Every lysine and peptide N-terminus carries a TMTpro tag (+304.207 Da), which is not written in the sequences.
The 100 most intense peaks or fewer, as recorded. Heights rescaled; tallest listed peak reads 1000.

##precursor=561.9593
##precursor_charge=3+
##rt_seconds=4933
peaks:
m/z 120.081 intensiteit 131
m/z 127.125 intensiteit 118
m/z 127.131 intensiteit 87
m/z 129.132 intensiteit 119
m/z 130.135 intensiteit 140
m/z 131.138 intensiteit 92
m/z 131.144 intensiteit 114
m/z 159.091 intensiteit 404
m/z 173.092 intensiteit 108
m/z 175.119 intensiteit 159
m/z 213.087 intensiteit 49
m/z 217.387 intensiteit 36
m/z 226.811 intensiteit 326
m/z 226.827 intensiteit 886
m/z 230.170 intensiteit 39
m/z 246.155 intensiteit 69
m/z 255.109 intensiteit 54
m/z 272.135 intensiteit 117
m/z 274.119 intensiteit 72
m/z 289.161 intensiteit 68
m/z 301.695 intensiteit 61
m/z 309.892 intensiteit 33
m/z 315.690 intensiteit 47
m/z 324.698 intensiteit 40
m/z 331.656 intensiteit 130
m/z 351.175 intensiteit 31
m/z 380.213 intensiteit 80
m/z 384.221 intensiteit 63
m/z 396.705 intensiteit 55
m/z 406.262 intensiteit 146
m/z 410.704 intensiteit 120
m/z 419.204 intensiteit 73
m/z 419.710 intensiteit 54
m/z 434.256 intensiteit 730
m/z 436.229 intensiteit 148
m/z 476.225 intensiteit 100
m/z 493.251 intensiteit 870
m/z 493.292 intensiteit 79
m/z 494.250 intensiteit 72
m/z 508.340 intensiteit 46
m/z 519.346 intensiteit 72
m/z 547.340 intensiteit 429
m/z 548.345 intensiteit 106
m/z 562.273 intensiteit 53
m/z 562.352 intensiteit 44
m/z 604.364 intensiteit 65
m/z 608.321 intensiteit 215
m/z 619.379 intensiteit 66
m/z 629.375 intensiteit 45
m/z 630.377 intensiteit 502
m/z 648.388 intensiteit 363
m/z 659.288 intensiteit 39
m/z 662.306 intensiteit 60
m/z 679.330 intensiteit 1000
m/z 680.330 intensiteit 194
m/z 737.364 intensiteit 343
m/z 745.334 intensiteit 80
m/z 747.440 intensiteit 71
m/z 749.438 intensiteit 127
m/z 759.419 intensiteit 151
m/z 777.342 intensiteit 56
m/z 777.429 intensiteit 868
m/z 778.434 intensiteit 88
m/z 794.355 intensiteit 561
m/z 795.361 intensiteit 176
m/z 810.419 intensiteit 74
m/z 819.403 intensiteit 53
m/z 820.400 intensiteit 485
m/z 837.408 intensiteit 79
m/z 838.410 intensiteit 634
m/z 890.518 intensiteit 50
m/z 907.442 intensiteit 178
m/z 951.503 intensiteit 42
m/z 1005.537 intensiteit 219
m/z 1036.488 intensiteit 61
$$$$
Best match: ELTELDWGFNR
Reliability: 0.99
Other possibilities: -
Modified residues: only the fixed ones; Chemical formula: C70[13C]7H115N17[15N]2O23; Backbone bonds with an ion: 10 of 10; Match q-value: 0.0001
Assignments:
- immonium F, 120.081
- reporter ion, 127.125
- reporter ion, 127.131
- reporter ion, 129.132
- reporter ion, 130.135
- reporter ion, 131.138
- reporter ion, 131.144
- immonium W, 159.091
- y1, 175.119
- y2-NH3, 272.135
- y2, 289.161
- y5-NH3++, 331.656
- a1, 406.262
- y3-NH3, 419.204
- b1, 434.256
- y3, 436.229
- y4-NH3, 476.225
- y4, 493.251
- y4 iso1, 494.250
- a2, 519.346
- b2, 547.340
- b2 iso1, 548.345
- b3-H2O, 630.377
- b3, 648.388
- y5-NH3, 662.306
- y5, 679.330
- y5 iso1, 680.330
- a4, 749.438
- b4-H2O, 759.419
- b4, 777.429
- b4 iso1, 778.434
- y6, 794.355
- y6 iso1, 795.361
- b5, 890.518
- y7, 907.442
- b6, 1005.537
- y8, 1036.488

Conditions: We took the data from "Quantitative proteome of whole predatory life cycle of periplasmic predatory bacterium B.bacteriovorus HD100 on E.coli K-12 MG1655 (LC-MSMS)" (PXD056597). Source organism: Bdellovibrio bacteriovorus HD100. The digestion used trypsin. The instrument in this experiment was Orbitrap Fusion Lumos.